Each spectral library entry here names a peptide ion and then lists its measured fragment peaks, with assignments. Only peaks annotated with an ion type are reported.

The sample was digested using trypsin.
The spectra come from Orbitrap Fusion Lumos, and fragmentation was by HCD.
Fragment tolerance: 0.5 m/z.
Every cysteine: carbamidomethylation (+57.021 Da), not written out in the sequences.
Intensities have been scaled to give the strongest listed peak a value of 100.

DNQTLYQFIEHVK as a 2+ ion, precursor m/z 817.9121
(213.08; 38) (b2-NH3);(230.07; 43) (b2);
(341.16; 28) (b3-NH3);(358.13; 45) (b3);
(383.28; 38) (y3);(441.26; 72) (b4-H2O);
(512.36; 26) (y4);(572.37; 29) (b5);
(754.47; 31) (y6-H2O);(772.45; 60) (y6);
(773.42; 32) (y6 iso1);(900.53; 27) (y7);
(1063.58; 100) (y8);(1064.61; 53) (y8 iso1);
(1176.71; 43) (y9);(1277.72; 46) (y10);
(1278.71; 25) (y10 iso1)
How sure: very strong